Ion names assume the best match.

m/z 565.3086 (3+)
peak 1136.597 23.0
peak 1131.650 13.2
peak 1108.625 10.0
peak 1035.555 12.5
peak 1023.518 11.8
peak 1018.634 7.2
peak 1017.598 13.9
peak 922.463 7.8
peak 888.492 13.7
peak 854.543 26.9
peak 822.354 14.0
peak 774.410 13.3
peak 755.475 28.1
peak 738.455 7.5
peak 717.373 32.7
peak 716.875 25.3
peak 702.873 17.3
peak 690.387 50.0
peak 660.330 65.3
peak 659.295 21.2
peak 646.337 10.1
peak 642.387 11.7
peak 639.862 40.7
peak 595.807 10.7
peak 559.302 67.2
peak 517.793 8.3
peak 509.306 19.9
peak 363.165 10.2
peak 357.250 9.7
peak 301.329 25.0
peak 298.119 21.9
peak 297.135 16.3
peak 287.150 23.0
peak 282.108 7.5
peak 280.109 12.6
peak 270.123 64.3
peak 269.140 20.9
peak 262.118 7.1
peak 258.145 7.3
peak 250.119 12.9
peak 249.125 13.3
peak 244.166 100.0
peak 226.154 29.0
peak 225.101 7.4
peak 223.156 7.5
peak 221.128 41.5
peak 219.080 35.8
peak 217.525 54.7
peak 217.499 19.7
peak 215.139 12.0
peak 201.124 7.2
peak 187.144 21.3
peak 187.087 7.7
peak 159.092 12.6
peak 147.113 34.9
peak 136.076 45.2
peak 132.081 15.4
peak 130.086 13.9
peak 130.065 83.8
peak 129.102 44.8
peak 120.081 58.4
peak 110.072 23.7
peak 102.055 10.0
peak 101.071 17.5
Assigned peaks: y1 +K (147.113), y2 +P (244.166), y3 +L (357.250), y5 +RE (642.387), y6 +L (755.475), y7 +V (854.543), y8 +Y (1017.598), y8++ (509.306), y9 +N (1131.650), y10++ +F (639.862), y11++ +T (690.387), b12++ (774.410), y1-H2O (129.102), y1-NH3 (130.086), y2-H2O (226.154), y6-NH3 (738.455), b2-H2O (297.135), b2-NH3 (298.119), b5-H2O (659.295), b6-H2O (822.354), b9-H2O++ (595.807), b10-H2O++ (660.330), b11-H2O++ (716.875), a1 (101.071), a2 (287.150), p-H2O+++ (559.302), TF-CO internal (221.128), TF internal (249.125), FN internal (262.118), TFN internal (363.165), imm E (102.055), imm F (120.081), imm Y (136.076), imm W (159.092), b11-H2O++ isotope (717.373)
Suggested sequence: QWTFNYVLRELPK (almost certain, 99%)
Mods: none | Molecular formula: C81H120N20O20 | Calculated monoisotopic mass: 1692.8988 Da | Cleavages seen: 10 of 12 | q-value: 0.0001 | Protein's organism: Mus musculus | Precursor neutral mass: 1692.904 Da

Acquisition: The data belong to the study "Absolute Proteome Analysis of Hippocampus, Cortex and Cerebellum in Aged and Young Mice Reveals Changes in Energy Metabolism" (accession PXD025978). This sample is of Mus musculus origin. Sample details: strain: C57BL/10J; extract: SDS lysate, MED FASP LysC and trypsin digest. Digestion was done with trypsin. Peptides were fragmented with HCD and the spectra were recorded on Q Exactive HF.